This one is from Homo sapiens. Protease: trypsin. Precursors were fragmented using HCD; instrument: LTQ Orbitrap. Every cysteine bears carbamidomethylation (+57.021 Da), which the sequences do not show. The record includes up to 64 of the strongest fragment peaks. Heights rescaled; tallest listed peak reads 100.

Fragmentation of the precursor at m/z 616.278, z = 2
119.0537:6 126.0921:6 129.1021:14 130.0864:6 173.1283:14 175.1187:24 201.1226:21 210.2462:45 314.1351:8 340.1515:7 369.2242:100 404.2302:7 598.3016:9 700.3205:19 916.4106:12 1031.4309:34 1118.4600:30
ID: ISDSESEDPPR (0.99)
Mods: none
Elemental formula: C49H78N14O23
Matched intensity: 70%
Protein: Protein IWS1 homolog (IWS1, Q96ST2)
Protein's organism: Homo sapiens
Neutral mass: 1230.541 Da
Order not fixed by the main ion series: S4-E5, S6-D8
Peak annotations: 173.1283 a2 | 175.1187 y1 | 201.1226 b2 | 369.2242 y3 | 700.3205 y6 | 916.4106 y8 | 1031.4309 y9 | 1118.4600 y10